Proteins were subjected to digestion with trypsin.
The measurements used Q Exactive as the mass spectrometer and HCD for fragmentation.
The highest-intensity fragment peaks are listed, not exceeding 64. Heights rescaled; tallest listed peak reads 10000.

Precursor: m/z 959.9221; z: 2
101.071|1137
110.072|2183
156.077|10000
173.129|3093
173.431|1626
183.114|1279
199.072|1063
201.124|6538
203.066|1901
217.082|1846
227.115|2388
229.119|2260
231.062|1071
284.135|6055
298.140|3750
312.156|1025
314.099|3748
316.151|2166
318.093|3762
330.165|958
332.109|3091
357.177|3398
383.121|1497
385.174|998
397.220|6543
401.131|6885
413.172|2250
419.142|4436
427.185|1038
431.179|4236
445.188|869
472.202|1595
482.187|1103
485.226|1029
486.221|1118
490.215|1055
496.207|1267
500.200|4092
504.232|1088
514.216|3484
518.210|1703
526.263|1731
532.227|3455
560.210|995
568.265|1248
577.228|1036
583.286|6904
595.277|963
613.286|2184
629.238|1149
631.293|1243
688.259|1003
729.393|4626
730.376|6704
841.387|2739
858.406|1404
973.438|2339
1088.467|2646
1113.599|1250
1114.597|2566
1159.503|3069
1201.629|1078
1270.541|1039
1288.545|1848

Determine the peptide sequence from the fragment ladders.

With m/z 959.9221 and charge 2+, the precursor has a neutral mass of 1917.830 Da.

For the y series, read from the C-terminus and start from water plus a proton (19.018):
y1 156.077: +137.059 = H
y2 227.115: +71.038 = A
y3 284.135: +57.020 = G
y4 397.220: +113.085 = L/I
y5 526.263: +129.043 = E
y6 583.286: +57.023 = G
y8 858.406: +275.120 = a mass that would fit F + Q, or K + M(+15.99)
y9 973.438: +115.032 = D
y10 1088.467: +115.029 = D
y11 1159.503: +71.036 = A
y12 1288.545: +129.042 = E
From the last y ion to the whole peptide (MH+): 630.29 = a gap, left open

b series | from N-terminus | start H+ (1.007):
b2 201.124: +200.117 = a mass that would fit L/I + S, or T + V
b3 316.151: +115.027 = D
b4 431.179: +115.028 = D
b5 532.227: +101.048 = T
b6 631.293: +99.066 = V

Result: [200.117]DDTVEADD[275.120]GELGAH, incomplete where a mass is shown. L = Leu or Ile.

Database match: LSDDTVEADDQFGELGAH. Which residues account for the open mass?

200.117 = LS (calculated 200.116)
275.120 = QF (calculated 275.127)
The peptide's calculated mass is 1917.823 Da.

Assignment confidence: 99%
Peak identities: 156.077: y1 +H; 227.115: y2 +A; 284.135: y3 +G; 397.220: y4 +L; 526.263: y5 +E; 583.286: y6 +G; 858.406: y8 +QF; 973.438: y9 +D; 1088.467: y10 +D; 1159.503: y11 +A; 1288.545: y12 +E; 201.124: b2 +LS; 316.151: b3 +D; 431.179: b4 +D; 532.227: b5 +T; 631.293: b6 +V; 841.387: y8-17; 1270.541: y12-18; 183.114: b2-18; 298.140: b3-18; 413.172: b4-18; 514.216: b5-18; 613.286: b6-18; 173.129: a2; 504.232: a5; 199.072: internal-DT-18; 203.066: internal-SD; 217.082: internal-DT; 229.119: internal-VE; 231.062: internal-DD; 312.156: internal-TVE-18; 314.099: internal-DDT-18; 318.093: internal-SDD; 330.165: internal-TVE; 332.109: internal-DDT; 357.177: internal-GELG; 419.142: internal-SDDT; 101.071: immonium Q; 110.072: immonium H